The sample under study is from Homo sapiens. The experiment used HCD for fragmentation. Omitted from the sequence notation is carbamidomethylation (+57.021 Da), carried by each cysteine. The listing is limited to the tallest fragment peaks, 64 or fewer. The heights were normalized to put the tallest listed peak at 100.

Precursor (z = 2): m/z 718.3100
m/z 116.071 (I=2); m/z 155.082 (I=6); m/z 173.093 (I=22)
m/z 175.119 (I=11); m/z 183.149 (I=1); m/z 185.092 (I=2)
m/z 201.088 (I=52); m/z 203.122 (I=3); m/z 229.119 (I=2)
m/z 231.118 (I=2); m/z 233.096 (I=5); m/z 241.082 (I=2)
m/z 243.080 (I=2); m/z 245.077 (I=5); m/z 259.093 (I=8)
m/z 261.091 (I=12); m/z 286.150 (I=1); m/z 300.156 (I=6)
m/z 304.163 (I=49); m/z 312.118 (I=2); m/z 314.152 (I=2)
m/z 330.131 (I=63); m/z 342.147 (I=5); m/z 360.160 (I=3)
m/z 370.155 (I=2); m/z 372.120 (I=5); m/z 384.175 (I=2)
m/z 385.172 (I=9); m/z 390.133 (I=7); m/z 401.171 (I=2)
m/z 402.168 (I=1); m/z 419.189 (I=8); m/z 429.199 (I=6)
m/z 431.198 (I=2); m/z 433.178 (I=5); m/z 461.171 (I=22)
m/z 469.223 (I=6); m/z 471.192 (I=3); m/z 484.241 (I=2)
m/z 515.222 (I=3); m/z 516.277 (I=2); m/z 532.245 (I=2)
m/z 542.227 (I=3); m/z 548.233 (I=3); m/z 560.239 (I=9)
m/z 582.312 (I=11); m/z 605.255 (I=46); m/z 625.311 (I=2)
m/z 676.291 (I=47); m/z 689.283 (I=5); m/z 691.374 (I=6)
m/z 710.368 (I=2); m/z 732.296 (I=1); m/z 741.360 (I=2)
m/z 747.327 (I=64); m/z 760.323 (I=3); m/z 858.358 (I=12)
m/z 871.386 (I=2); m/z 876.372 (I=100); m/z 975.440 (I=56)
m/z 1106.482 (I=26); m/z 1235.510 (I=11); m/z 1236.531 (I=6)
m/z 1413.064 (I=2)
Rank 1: AEEMVEAAGEDER (confident, 99%)
Modifications: none | Precursor mass error: +8.5 ppm | Share of listed intensity explained: 88% | Bond coverage: 11 of 12 | From protein: Splicing factor 3B subunit 3 (SF3B3, Q15393)
Ion assignments: a2 (173.09) | y1 (175.12) | b2 (201.09) | MV-28 internal (203.12) | VE internal (229.12) | MV internal (231.12) | EM-28 internal (233.10) | EE-18 internal (241.08) | EM-18 internal (243.08) | ED internal (245.08) | EE internal (259.09) | EM internal (261.09) | y2-18 (286.15) | VEA internal (300.16) | y2 (304.16) | b3-18 (312.12) | b3 (330.13) | EMV-18 internal (342.15) | EMV internal (360.16) | EEM-18 internal (372.12) | EEM internal (390.13) | y3 (419.19) | MVEA internal (431.20) | a4 (433.18) | b4 (461.17) | a5 (532.25) | b5-18 (542.23) | y4 (548.23) | b5 (560.24) | y5 (605.26) | y6 (676.29) | b6 (689.28) | y7 (747.33) | b7 (760.32) | y8-18 (858.36) | y8 (876.37) | y9 (975.44) | y10 (1106.48)